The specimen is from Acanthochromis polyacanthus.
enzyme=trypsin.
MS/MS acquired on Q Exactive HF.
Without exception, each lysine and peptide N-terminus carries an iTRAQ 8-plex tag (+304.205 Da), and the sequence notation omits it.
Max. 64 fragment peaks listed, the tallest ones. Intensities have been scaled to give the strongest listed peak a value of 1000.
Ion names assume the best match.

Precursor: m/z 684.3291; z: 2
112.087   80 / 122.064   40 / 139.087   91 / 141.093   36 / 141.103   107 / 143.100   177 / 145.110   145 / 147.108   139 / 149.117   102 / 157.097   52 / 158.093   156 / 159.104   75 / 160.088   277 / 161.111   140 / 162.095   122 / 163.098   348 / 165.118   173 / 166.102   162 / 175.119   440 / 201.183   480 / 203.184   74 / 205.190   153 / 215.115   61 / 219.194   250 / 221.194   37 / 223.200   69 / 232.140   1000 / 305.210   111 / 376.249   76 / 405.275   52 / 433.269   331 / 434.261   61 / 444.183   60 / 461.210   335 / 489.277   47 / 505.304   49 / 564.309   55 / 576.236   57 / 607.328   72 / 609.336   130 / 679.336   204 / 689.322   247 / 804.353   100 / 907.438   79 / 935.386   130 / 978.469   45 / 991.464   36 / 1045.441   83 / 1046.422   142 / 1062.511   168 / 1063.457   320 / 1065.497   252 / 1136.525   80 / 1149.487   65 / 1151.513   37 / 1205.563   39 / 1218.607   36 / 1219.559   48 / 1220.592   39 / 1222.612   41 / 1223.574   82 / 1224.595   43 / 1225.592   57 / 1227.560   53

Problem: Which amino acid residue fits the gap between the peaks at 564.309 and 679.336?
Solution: A gap of 115.027 fits aspartate (D), residue mass 115.027.

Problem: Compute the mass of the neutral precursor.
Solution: 1366.644 Da, i.e. (m/z − 1.00728) × 2.

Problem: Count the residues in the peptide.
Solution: The peptide has 9 residues.

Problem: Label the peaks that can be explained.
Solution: 175.119 -> y1, 232.140 -> y2, 461.210 -> y4, 576.236 -> y5, 689.322 -> y6, 804.353 -> y7, 935.386 -> y8, 433.269 -> b1, 564.309 -> b2, 679.336 -> b3, 907.438 -> b5, 1136.525 -> b7, 158.093 -> y1-NH3, 215.115 -> y2-NH3, 444.183 -> y4-NH3, 405.275 -> a1, 112.087 -> Imm-R-NH3, 305.210 -> cleaved tag

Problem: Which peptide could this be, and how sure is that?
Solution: QMDIDNDGR - 99%

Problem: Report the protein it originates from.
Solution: Hippocalcin-like protein 1 (A0A3Q1F351), residues 155 to 163.

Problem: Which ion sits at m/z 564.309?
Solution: What appears at m/z 564.309 is b2, namely the first 2 residues (QM), charge 1+.